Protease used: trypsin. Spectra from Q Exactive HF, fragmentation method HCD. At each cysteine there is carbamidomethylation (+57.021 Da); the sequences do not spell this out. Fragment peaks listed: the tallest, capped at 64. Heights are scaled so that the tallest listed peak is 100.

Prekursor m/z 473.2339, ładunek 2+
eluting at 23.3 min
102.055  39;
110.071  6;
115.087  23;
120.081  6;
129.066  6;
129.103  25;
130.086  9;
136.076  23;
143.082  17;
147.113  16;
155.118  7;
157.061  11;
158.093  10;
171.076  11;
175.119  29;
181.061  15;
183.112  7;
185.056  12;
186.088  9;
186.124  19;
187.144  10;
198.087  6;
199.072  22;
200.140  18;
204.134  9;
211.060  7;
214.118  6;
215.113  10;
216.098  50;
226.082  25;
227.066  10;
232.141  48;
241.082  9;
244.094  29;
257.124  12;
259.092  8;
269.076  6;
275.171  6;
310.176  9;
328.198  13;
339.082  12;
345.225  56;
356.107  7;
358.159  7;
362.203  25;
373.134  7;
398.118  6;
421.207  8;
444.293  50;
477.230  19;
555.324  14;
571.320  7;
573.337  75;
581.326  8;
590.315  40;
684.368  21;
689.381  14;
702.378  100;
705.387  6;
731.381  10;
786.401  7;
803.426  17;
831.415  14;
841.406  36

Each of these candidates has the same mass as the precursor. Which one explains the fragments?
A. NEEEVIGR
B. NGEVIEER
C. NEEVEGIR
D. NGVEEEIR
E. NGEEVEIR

NEEEVIGR, candidate A. Matching the b and y ions to the spectrum gives 9 for A, 2 for B, 7 for C, 2 for D and 2 for E.

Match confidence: 99%
Fragment matches: E immonium at 102.055 | y1-17 at 158.093 | y1 at 175.119 | y2-17 at 215.113 | a2 at 216.098 | b2-18 at 226.082 | b2-17 at 227.066 | y2 at 232.141 | EE-18 internal at 241.082 | b2 at 244.094 | EE internal at 259.092 | y3-17 at 328.198 | y3 at 345.225 | b3-17 at 356.107 | EEV internal at 358.159 | b3 at 373.134 | y4 at 444.293 | y5-18 at 555.324 | y5 at 573.337 | y6-18 at 684.368 | y6 at 702.378 | y7 at 831.415